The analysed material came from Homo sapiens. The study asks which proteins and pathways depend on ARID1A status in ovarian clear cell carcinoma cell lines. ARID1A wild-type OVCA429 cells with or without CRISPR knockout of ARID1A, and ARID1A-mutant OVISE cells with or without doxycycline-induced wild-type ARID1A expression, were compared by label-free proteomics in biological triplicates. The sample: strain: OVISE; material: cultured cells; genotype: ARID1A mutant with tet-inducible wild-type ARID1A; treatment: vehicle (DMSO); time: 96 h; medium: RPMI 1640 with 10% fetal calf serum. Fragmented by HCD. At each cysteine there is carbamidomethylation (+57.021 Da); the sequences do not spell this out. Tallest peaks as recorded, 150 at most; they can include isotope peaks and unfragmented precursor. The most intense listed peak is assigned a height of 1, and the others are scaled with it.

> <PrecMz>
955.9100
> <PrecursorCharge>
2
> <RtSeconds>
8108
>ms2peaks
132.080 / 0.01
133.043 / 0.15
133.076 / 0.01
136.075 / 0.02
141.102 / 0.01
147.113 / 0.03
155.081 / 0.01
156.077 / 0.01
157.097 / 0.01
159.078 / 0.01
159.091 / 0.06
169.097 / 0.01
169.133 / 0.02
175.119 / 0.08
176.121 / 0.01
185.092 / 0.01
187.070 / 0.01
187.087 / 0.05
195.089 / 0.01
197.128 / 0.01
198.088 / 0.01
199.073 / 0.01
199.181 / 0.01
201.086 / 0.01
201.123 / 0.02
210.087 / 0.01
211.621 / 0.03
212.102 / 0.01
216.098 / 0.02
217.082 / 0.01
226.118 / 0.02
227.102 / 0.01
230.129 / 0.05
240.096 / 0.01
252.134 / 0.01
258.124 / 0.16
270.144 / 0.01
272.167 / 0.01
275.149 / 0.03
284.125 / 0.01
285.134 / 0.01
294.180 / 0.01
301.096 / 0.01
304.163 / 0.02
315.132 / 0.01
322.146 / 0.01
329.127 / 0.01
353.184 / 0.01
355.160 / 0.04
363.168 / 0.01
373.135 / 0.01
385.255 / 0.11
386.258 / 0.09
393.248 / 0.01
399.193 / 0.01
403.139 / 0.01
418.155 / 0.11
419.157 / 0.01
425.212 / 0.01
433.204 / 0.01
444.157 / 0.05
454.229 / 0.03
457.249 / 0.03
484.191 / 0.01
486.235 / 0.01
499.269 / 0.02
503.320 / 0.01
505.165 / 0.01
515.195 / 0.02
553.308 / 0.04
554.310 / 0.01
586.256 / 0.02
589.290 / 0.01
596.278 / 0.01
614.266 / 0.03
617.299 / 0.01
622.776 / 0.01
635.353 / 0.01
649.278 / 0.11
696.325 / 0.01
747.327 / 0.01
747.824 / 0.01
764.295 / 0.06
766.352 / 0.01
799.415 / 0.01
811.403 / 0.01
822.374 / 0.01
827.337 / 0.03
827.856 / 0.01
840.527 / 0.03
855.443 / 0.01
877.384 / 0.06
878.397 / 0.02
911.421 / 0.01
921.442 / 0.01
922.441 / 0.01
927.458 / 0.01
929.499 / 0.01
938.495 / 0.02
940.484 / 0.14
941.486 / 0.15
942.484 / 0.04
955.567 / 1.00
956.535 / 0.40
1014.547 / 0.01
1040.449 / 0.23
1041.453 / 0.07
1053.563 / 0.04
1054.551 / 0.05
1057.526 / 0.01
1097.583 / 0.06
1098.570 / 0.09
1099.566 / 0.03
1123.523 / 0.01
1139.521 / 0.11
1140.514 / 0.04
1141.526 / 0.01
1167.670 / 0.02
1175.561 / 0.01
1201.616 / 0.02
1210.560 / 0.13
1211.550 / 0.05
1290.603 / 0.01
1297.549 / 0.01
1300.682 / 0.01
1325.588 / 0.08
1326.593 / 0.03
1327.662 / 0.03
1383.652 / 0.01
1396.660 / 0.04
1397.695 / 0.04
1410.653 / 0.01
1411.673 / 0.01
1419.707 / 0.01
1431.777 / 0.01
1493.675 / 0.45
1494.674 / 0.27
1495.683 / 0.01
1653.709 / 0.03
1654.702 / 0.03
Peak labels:
133.043,C(cam) immonium
136.075,Y immonium
141.102,int(PA-CO)
159.078,int(AD-CO)
159.091,W immonium
169.097,int(PA)
175.119,y1
176.121,y1 isotope
187.070,int(AD)
199.073,int(SE-H2O)
217.082,int(SE)
230.129,a2
258.124,b2
284.125,int(PAD)
304.163,y2
329.127,int(CPA)
355.160,int(PADA)
418.155,b3
419.157,b3 isotope
433.204,y3
444.157,int(CPAD)
454.229,int(PADAV)
649.278,y5
877.384,y7
1040.449,y8
1041.453,y8 isotope
1139.521,y9
1140.514,y9 isotope
1141.526,y9 2nd isotope
1210.560,y10
1325.588,y11
1326.593,y11 isotope
1493.675,y13
1494.674,y13 isotope
1495.683,y13 2nd isotope
1653.709,y14
1654.702,y14 isotope
Proposed peptide: AWCPADAVYLDSEEER (very strong)
Formula: C82H119N21O30S
Precursor mass error: -5.1 ppm
Bond coverage: 11 of 15
Source protein: Protein-glutamine gamma-glutamyltransferase 2 (TGM2, P21980)
Protein positions: 141-156
Protein's organism: Homo sapiens
Precursor neutral mass: 1909.805 Da
Order not fixed by the main ion series: A1-W2, P4-A5, L10-D11, S12-E13